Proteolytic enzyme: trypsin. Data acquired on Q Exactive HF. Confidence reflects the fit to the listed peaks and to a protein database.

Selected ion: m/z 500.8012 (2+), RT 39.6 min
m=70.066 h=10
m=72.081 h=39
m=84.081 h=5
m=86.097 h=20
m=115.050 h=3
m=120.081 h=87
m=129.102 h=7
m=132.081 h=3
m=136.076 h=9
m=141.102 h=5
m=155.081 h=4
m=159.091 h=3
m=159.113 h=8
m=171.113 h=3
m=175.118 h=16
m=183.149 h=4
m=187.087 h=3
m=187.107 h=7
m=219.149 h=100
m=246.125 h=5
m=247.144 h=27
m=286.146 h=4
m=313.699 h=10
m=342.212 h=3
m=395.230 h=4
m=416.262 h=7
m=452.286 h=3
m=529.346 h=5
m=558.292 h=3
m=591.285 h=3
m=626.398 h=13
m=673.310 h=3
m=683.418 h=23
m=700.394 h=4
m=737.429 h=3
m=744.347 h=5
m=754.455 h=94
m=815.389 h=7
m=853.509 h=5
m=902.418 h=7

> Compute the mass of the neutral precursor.
Subtract 1.00728 from the m/z and multiply the result by 2: 999.588 Da.

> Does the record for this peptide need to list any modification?
The answer is no.

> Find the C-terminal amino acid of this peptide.
R (arginine).

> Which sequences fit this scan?
FVAGPIIQR
Confidence: 99%

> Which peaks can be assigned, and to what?
imm(P) (70.066); imm(V) (72.081); imm(L/I) (86.097); imm(F) (120.081); int(GP) (155.081); int(VA) (171.113); y1 (175.118); a2 (219.149); b2 (247.144); y2-NH3 (286.146); y5++ (313.699); y6++ (342.212); y3 (416.262); int(PIIQ) (452.286); y4 (529.346); y5 (626.398); y6 (683.418); y7-NH3 (737.429); y7 (754.455)
Probably co-isolated: VSAADYFTK (2+, m/z 501.25): b2 (187.107); y3 (395.230); y4 (558.292); y7 (815.389); y8 (902.418)